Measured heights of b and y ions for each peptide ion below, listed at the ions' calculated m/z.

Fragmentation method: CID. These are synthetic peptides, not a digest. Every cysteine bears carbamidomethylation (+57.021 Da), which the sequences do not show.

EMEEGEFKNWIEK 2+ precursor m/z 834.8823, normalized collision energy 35
261.090 <237> b(2)
276.155 <1301> y(2)
389.239 <1166> y(3)
390.133 <673> b(3)
409.232 <211> y(6)²⁺
482.766 <415> y(7)²⁺
519.176 <339> b(4)
547.287 <117> y(8)²⁺
547.727 <117> b(9)²⁺
575.319 <3374> y(4)
575.798 <3374> y(9)²⁺
576.197 <1709> b(5)
640.320 <3901> y(10)²⁺
640.766 <3901> b(10)²⁺
689.362 <4550> y(5)
704.841 <4228> y(11)²⁺
705.240 <2510> b(6)
761.830 <406> b(12)²⁺
770.361 <4238> y(12)²⁺
817.457 <9999> y(6)
852.308 <463> b(7)
964.525 <4187> y(7)
980.403 <357> b(8)
1093.568 <1199> y(8)
1094.446 <1146> b(9)
1150.589 <5136> y(9)
1279.632 <1813> y(10)
1280.525 <2192> b(10)
1393.609 <2042> b(11)
1408.674 <700> y(11)
1522.652 <1161> b(12)
1539.715 <48> y(12)

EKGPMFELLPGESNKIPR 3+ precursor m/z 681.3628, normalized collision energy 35
257.179 <17> y(4)²⁺
258.145 <104> b(2)
272.133 <528> b(5)²⁺
272.172 <528> y(2)
314.200 <33> y(5)²⁺
315.166 <129> b(3)
357.716 <377> y(6)²⁺
385.256 <467> y(3)
410.189 <13> b(7)²⁺
412.219 <10> b(4)
422.238 <76> y(7)²⁺
450.749 <207> y(8)²⁺
466.731 <35> b(8)²⁺
499.275 <4428> y(9)²⁺
513.351 <217> y(4)
523.273 <68> b(9)²⁺
543.260 <36> b(5)
555.817 <1398> y(10)²⁺
600.310 <45> b(11)²⁺
612.359 <1186> y(11)²⁺
627.394 <269> y(5)
676.880 <50> y(12)²⁺
690.328 <61> b(6)
708.347 <96> b(13)²⁺
714.426 <509> y(6)
750.414 <2419> y(13)²⁺
765.369 <26> b(14)²⁺
815.935 <397> y(14)²⁺
819.371 <110> b(7)
829.416 <74> b(15)²⁺
843.468 <149> y(7)
864.461 <2140> y(15)²⁺
885.958 <158> b(16)²⁺
892.972 <9999> y(16)²⁺
900.490 <410> y(8)
932.455 <209> b(8)
934.485 <75> b(17)²⁺
957.019 <12> y(17)²⁺
997.543 <3047> y(9)
1045.539 <513> b(9)
1110.627 <151> y(10)
1199.613 <13> b(11)
1223.711 <48> y(11)
1328.656 <33> b(12)
1352.753 <3> y(12)
1415.688 <4> b(13)
1499.822 <5> y(13)
1529.730 <11> b(14)

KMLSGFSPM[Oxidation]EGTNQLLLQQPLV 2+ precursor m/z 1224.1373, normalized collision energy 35
373.227 <361> b(3)
456.282 <1448> y(4)
460.259 <284> b(4)
517.280 <339> b(5)
584.340 <2488> y(5)
591.270 <441> b(11)²⁺
664.349 <1985> b(6)
697.424 <1693> y(6)
698.815 <1063> b(13)²⁺
751.381 <3115> b(7)
810.508 <1448> y(7)
819.387 <390> b(15)²⁺
848.433 <562> b(8)
875.929 <1384> b(16)²⁺
923.592 <3537> y(8)
932.471 <2497> b(17)²⁺
995.469 <1592> b(9)
996.500 <3176> b(18)²⁺
1051.651 <6596> y(9)
1060.529 <9999> b(19)²⁺
1109.056 <4299> b(20)²⁺
1124.511 <7157> b(10)
1165.598 <8354> b(21)²⁺
1165.694 <8354> y(10)
1181.533 <2585> b(11)
1266.742 <727> y(11)
1282.581 <1870> b(12)
1323.763 <1246> y(12)
1396.624 <1921> b(13)
1452.806 <437> y(13)
1524.682 <2588> b(14)
1599.841 <51> y(14)
1637.766 <3047> b(15)
1696.894 <2749> y(15)
1750.850 <4804> b(16)
1783.926 <1401> y(16)
1863.934 <4863> b(17)
1930.994 <268> y(17)
1988.016 <323> y(18)
1991.993 <4323> b(18)

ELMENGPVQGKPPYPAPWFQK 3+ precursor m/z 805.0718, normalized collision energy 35
243.134 <447> b(2)
275.171 <625> y(2)
304.663 <355> y(4)²⁺
353.190 <363> y(5)²⁺
374.174 <701> b(3)
422.240 <453> y(3)
437.235 <1337> y(7)²⁺
503.217 <721> b(4)
567.293 <1164> y(9)²⁺
592.292 <1515> b(11)²⁺
608.319 <985> y(4)
615.819 <9999> y(10)²⁺
617.260 <5346> b(5)
674.281 <2291> b(6)
679.866 <1583> y(11)²⁺
689.345 <1072> b(13)²⁺
705.372 <2475> y(5)
708.377 <8852> y(12)²⁺
771.334 <2634> b(7)
772.406 <6542> y(13)²⁺
776.409 <2849> y(6)
819.403 <950> b(15)²⁺
821.941 <794> y(14)²⁺
870.403 <1468> b(8)
870.467 <1468> y(15)²⁺
873.462 <5512> y(7)
898.978 <2944> y(16)²⁺
903.448 <1112> b(17)²⁺
955.999 <3503> y(17)²⁺
996.488 <2524> b(18)²⁺
998.461 <2314> b(9)
1020.521 <3203> y(18)²⁺
1036.525 <1108> y(8)
1055.483 <1246> b(10)
1070.022 <1969> b(19)²⁺
1086.041 <5746> y(19)²⁺
1134.051 <2047> b(20)²⁺
1142.583 <971> y(20)²⁺
1183.578 <1432> b(11)
1230.631 <1268> y(10)
1280.630 <1268> b(12)
1358.726 <151> y(11)
1377.683 <118> b(13)
1415.747 <122> y(12)
1540.746 <367> b(14)
1543.806 <64> y(13)
1642.874 <102> y(14)